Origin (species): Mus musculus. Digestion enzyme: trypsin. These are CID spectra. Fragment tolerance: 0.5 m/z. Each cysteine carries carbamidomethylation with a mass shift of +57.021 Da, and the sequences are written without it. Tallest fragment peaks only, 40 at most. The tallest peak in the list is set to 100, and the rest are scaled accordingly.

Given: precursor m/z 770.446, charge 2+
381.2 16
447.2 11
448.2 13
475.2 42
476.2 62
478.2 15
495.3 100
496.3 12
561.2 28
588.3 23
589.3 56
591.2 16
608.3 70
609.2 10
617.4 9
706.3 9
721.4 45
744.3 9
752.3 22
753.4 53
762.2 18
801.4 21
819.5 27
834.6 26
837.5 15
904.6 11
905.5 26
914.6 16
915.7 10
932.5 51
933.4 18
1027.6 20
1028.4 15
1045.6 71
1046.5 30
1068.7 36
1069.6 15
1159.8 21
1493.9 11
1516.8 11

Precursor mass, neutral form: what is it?
Computed: 1538.877 Da. Method: (m/z − 1.00728) × 2.

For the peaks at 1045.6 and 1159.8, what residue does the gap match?
It works out to 114.2, which fits asparagine (N) (residue mass 114.0).

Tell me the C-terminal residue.
K = lysine.

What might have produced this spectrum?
{"GLTSLYALILNNNK(+6)": 0.99}

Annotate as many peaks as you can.
* 381.2 = y3
* 495.3 = y4
* 608.3 = y5
* 721.4 = y6
* 834.6 = y7
* 905.5 = y8
* 1068.7 = y9
* 706.3 = b7
* 819.5 = b8
* 932.5 = b9
* 1045.6 = b10
* 1159.8 = b11
* 478.2 = y4-NH3
* 617.4 = b6-H2O
* 801.4 = b8-H2O
* 1027.6 = b10-H2O
* 591.2 = y10(2+) or y5-NH3
* 496.3 = y4 iso1
* 609.2 = y5 iso1
* 933.4 = b9 iso1
* 1028.4 = b10-H2O iso1
* 1046.5 = b10 iso1
* 1069.6 = y9 iso1

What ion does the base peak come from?
Ion: y4. m/z: 495.3. Corresponds to the last 4 residues (NNNK), charge 1+.